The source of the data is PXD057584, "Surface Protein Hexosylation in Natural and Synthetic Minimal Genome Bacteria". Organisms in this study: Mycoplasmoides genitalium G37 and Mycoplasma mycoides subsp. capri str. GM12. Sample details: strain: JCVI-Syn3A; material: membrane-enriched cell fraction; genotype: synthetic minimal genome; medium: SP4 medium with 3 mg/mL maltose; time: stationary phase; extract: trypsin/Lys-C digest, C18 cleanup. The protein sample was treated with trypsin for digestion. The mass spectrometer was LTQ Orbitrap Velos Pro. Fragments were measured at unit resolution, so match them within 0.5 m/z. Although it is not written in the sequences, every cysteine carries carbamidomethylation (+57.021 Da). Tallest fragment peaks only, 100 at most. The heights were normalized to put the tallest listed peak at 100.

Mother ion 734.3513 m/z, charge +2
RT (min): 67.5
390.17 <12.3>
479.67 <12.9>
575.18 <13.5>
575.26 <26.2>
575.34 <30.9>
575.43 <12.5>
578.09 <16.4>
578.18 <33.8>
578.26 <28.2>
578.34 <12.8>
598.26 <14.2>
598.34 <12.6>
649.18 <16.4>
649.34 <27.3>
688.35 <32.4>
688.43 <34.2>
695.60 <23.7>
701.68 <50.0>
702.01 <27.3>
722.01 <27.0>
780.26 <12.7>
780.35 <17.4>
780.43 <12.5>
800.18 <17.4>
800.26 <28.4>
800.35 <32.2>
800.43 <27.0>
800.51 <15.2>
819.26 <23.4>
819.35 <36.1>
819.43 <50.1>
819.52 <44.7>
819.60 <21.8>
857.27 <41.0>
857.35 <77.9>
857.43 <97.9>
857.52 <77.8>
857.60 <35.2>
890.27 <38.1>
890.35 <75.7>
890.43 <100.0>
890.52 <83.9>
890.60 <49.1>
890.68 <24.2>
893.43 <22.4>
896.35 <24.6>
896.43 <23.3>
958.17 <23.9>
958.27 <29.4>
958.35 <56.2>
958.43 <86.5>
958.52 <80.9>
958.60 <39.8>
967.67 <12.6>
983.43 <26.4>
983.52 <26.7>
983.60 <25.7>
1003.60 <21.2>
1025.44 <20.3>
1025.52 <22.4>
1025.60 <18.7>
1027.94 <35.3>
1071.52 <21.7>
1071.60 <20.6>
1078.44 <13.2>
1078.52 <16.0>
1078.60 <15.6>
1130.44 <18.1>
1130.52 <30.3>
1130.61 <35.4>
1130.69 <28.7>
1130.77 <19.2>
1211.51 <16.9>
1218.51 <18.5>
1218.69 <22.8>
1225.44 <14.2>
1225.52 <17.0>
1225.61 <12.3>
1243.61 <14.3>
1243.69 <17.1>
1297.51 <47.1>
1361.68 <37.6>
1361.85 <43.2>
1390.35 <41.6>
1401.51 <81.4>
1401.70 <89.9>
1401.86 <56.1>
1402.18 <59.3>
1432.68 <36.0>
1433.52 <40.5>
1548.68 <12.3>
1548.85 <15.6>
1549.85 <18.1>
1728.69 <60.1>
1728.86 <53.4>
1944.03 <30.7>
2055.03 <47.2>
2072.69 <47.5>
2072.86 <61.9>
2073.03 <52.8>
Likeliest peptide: YDDAIAMINAGASR - fair, 65% / another sequence or form - speculative, 35%
Measured neutral mass: 1466.688 Da
Fragment matches: 890.43: y9+ | 819.43: y8+ | 688.43: y7+ | 578.18: b5+ | 575.34: y6+ | 649.34: b6+ | 893.43: b8+ | 1003.60: y10+ | 780.35: b7+ | 1078.52: b10+ | 390.17: y4+